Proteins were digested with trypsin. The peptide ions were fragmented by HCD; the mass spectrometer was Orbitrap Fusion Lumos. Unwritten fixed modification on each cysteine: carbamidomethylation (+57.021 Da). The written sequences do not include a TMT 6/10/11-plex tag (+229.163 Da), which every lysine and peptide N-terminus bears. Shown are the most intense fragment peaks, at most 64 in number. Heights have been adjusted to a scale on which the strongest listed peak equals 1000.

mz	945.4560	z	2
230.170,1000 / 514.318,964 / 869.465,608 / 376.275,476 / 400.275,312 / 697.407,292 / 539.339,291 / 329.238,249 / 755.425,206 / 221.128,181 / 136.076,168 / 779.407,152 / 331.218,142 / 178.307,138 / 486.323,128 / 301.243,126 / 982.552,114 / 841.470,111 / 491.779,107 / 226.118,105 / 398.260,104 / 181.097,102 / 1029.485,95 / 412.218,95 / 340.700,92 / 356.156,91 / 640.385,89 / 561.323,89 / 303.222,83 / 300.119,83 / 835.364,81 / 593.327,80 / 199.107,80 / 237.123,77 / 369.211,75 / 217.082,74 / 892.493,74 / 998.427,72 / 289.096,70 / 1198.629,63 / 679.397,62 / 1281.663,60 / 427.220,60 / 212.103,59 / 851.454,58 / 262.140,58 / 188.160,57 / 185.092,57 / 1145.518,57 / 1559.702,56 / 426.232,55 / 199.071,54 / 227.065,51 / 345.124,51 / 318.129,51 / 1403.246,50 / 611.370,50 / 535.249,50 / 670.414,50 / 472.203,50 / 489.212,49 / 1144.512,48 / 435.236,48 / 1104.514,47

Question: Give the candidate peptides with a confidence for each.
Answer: TPSCCYLWCGK
Match probability: 0.99

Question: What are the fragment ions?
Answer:
- 136.076: Y immonium
- 230.170: whole tag
- 303.222: a(1)
- 331.218: b(1)
- 376.275: y(1)
- 400.275: a(2)
- 593.327: y(3)
- 779.407: y(4)
- 835.364: b(5)
- 892.493: y(5)
- 998.427: b(6)
- 1559.702: y(10)
Probable second peptide in the scan: VANPSGNLTDTYVQDCGDGTYK, charge 3, m/z 945.13; its peaks: b(3) 514.318, y(2) 539.339, b(4) 611.370, y(3) 640.385, y(4) 697.407, b(6) 755.425, b(7) 869.465, b(8) 982.552, y(7) 1029.485, y(8) 1144.512, b(10) 1198.629